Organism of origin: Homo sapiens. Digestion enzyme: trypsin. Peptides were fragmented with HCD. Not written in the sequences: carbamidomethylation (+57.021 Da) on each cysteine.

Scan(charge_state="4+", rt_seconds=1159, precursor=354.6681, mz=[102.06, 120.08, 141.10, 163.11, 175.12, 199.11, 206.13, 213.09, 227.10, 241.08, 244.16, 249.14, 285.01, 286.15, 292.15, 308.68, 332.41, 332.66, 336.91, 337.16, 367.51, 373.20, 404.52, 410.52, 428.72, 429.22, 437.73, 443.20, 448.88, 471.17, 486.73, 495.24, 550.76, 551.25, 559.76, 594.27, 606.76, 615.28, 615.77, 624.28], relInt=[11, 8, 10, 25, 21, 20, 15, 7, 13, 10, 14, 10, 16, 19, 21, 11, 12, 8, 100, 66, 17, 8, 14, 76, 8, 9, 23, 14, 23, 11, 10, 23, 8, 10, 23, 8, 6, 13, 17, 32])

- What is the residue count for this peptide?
  A total of 11 residues.

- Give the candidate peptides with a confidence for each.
  1) APEEDEEERRR (confidence 99%)

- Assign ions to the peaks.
  175.12 y1
244.16 y3^2+
163.11 y3^3+
308.68 y4^2+
206.13 y4^3+
373.20 y5^2+
249.14 y5^3+
437.73 y6^2+
292.15 y6^3+
495.24 y7^2+
559.76 y8^2+
624.28 y9^2+
448.88 y10^3+
336.91 y10^4+
428.72 y6-H2O^2+
429.22 y6-NH3^2+
550.76 y8-H2O^2+
551.25 y8-NH3^2+
615.28 y9-H2O^2+
615.77 y9-NH3^2+
141.10 a2
199.11 int. PE-CO
227.10 int. PE
286.15 int. ER
471.17 int. PEED
102.06 imm. E
337.16 y10^4+ isotope